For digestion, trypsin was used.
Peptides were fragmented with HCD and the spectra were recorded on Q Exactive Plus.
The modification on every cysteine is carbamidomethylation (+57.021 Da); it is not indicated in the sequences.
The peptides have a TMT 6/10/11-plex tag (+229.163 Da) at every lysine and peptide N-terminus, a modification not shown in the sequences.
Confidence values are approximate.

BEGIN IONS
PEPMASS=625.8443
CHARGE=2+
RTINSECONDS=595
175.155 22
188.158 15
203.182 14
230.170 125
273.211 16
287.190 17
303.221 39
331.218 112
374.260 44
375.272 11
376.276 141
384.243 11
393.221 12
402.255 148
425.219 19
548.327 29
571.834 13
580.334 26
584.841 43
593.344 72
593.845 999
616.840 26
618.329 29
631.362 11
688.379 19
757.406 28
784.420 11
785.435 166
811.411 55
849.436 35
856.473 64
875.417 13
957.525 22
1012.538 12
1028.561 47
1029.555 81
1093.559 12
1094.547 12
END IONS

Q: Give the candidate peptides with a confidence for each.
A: TAPGM(+15.99)GDK
Estimated confidence: 98%

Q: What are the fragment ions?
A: 593.845 is parent-64^2+ | 785.435 is y6-64 | 402.255 is b2 | 376.276 is y1 | 230.170 is whole tag | 331.218 is b1 | 856.473 is y7-64 | 811.411 is b7-64 | 374.260 is a2 | 303.221 is a1 | 849.436 is y6 | 548.327 is y3 | 616.840 is parent-18^2+ | 688.379 is y5-64 | 425.219 is y6^2+ | 875.417 is b7 | 393.221 is y6-64^2+ | 631.362 is y4-64 | 384.243 is b2-18

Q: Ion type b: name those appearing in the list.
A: b1, b2 and b7.

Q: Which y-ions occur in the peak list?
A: y1, y3 and y6.